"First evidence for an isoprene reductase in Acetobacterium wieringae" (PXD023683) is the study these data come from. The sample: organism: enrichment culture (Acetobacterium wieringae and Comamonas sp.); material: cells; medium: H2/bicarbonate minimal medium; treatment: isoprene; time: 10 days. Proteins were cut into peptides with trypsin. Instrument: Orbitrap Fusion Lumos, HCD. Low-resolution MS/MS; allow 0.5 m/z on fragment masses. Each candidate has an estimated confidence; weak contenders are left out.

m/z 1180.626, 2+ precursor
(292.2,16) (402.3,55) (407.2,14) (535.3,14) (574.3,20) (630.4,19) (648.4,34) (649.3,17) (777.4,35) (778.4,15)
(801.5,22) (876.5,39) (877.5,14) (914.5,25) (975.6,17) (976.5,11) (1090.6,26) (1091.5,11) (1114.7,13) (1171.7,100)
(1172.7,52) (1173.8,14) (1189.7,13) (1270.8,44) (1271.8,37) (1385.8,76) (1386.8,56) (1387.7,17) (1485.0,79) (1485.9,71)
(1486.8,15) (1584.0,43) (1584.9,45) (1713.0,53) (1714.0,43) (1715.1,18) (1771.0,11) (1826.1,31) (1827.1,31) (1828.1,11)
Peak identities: 402.3: y_4, 574.3: y_6 +GD, 801.5: y_8 +QV, 914.5: y_9 +I, 1114.7: y_11 +TV, 1270.8: y_13 +VG, 1385.8: y_14 +D, 1485.0: y_15 +V, 1584.0: y_16 +V, 1713.0: y_17 +E, 1826.1: y_18 +L, 292.2: b_2 +YQ, 407.2: b_3 +D, 535.3: b_4 +K, 648.4: b_5 +L, 777.4: b_6 +E, 876.5: b_7 +V, 975.6: b_8 +V, 1090.6: b_9 +D, 1189.7: b_10 +V, 630.4: b_5-H2O, 649.3: b_5 13C, 778.4: b_6 13C, 877.5: b_7 13C, 976.5: b_8 13C, 1091.5: b_9 13C, 1271.8: y_13 13C, 1386.8: y_14 13C, 1485.9: y_15 13C, 1584.9: y_16 13C, 1714.0: y_17 13C, 1827.1: y_18 13C
Interpretation: YQDKLEVVDVGTVIQVGDGVAR [secure, 99%]
Calculated monoisotopic mass: 2359.2383 Da
Intensity explained: 81%
Backbone bonds with an ion: 14 of 21